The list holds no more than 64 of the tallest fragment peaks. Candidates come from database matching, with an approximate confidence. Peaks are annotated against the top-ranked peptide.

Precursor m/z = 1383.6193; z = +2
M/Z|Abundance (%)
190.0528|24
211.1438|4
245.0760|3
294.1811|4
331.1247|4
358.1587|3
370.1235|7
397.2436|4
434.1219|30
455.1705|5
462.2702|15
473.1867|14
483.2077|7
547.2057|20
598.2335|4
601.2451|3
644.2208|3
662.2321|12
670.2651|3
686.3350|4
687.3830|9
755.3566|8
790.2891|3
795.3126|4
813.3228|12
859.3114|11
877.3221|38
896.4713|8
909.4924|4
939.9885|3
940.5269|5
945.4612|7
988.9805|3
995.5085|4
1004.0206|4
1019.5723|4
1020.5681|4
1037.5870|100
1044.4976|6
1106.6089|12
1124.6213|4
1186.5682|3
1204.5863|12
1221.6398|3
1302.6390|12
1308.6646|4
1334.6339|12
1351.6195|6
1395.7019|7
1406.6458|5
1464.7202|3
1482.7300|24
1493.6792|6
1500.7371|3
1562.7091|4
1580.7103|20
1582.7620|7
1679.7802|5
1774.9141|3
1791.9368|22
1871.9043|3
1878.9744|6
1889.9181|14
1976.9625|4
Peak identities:
190.0528  b1+
211.1438  int. PL
245.0760  int. ED
294.1811  y2+
331.1247  int. DQS
358.1587  int. EDL
370.1235  b3-CH4SO+
397.2436  int. SPLV
434.1219  b3+
462.2702  y4+
473.1867  int. EDLD
483.2077  b4-CH4SO+
547.2057  b4+
598.2335  b5-CH4SO+
644.2208  b5-H2O+
662.2321  b5+
687.3830  y6+
790.2891  b6+
813.3228  b7-CH4SO+
859.3114  b7-H2O+
877.3221  b7+
896.4713  y17-H3PO4++
939.9885  y18-H3PO4++
940.5269  y8+
945.4612  y17++
988.9805  y18++
1004.0206  y19-H3PO4++
1020.5681  y9-NH3+
1037.5870  y9+
1044.4976  y19-NH3++
1106.6089  y10-H3PO4+
1186.5682  y10-H2O+
1204.5863  y10+
1221.6398  y11-H3PO4+
1308.6646  y12-H3PO4+
1334.6339  precursor-H3PO4++
1351.6195  precursor-CH4SO++
1395.7019  y13-H3PO4+
1406.6458  y12+
1482.7300  y14-H3PO4+
1493.6792  y13+
1562.7091  y14-H2O+
1580.7103  y14+
1679.7802  y15+
1791.9368  y17-H3PO4+
1871.9043  y17-H2O+
1878.9744  y18-H3PO4+
1889.9181  y17+
1976.9625  y18+
Assignment: (ac)-M(ox)EDLDQSPLVSSSDS(ph)PPRPQPAFK
Match probability: 99%
Mods: acetylation on the N-terminus, oxidation on M1 and phosphorylation on S15
Chemical formula: C115H181N30O45PS
Monoisotopic mass: 2765.2255 Da
Precursor mass error: -0.5 ppm
Matched intensity: 88%
From protein: Reticulon (RTN4, F6UZQ6)
Residues: 1-24
Taxon: Macaca mulatta
Measured neutral mass: 2765.224 Da
Order not fixed by the main ion series: E2-D3, P8-L9, S13-D14, P17-R18, P19-Q20, P21-A22, F23-K24

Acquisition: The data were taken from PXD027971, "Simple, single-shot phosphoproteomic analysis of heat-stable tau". The study's record names Macaca mulatta and Rattus norvegicus. The digestion used trypsin. Instrument = Q Exactive.